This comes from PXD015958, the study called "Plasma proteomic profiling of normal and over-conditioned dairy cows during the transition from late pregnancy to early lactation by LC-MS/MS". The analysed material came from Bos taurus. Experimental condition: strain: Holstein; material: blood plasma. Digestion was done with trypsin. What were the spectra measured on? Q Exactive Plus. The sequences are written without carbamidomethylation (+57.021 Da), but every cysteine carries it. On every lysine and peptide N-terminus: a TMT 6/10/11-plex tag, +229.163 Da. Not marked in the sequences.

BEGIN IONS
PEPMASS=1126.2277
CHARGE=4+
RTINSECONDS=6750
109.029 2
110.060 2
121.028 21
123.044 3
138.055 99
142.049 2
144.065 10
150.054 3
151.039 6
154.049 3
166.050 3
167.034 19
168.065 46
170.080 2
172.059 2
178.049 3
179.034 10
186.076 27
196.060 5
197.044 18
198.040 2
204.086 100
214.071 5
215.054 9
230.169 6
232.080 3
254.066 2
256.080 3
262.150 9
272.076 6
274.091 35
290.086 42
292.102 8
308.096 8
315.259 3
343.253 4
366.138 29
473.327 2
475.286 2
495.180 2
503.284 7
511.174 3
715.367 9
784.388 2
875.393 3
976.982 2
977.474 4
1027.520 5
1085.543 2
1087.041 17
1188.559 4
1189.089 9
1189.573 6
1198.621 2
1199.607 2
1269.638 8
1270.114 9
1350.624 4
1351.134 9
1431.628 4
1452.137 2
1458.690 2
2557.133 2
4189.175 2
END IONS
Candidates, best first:
1. LCPDCPLLAPLNDSR, glycosylated (about 2530 Da of glycan, composition uncertain), taking the precursor as the M+2 isotope peak (0.90)
Neutral mass: 4500.882 Da
What each peak is:
262.150 → y2
343.253 → b1
503.284 → b2
715.367 → b4
875.393 → b5
1085.543 → b7
1198.621 → b8
1269.638 → b9
315.259 → a1
475.286 → a2
138.055 → ox HexNAc fragment
144.065 → ox HexNAc fragment
168.065 → ox HexNAc-2H2O
186.076 → ox HexNAc-H2O
204.086 → ox HexNAc
274.091 → ox NeuAc-H2O
292.102 → ox NeuAc
366.138 → ox HexHexNAc
1087.041 → Y1(2+)
1350.624 → Y4(2+)
230.169 → cleaved tag
1351.134 → Y4(2+)+i